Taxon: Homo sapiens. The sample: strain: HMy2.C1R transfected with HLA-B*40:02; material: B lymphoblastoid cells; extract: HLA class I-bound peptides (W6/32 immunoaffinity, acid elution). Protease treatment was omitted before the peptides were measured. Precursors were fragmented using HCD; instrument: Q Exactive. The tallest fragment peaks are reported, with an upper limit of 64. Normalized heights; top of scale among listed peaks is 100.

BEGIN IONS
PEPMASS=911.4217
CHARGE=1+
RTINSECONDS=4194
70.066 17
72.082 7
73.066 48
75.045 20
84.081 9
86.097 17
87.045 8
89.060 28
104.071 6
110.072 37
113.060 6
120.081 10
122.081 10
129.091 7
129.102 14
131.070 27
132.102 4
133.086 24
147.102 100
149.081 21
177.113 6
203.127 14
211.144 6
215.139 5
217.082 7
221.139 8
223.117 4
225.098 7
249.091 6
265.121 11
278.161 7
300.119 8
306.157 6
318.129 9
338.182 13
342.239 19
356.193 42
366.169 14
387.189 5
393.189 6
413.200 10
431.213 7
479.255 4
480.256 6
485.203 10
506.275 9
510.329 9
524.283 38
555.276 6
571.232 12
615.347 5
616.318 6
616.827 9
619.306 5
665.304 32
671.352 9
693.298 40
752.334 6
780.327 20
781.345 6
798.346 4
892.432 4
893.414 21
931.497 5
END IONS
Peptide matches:
  [-17.0265]-QEFPAHSL 0.90
Modified residues: cyclisation to pyroglutamate on the N-terminus
Molecular formula: C42H58N10O13
Calculated mass: 910.4185 Da
Error: -4.5 ppm
Explained intensity: 37%
Bond coverage: 6 of 7
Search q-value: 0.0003
Order taken from the database: Q1-E2
Explained peaks: [(70.07, "immonium P"), (86.10, "immonium L/I"), (110.07, "immonium H"), (120.08, "immonium F"), (132.10, "y1"), (306.16, "int. PAH"), (338.18, "y3-H2O"), (356.19, "y3"), (393.19, "int. PAHS"), (485.20, "b4"), (506.28, "y5-H2O"), (524.28, "y5"), (665.30, "a6"), (671.35, "y6"), (693.30, "b6"), (752.33, "a7"), (780.33, "b7"), (893.41, "precursor-H2O")]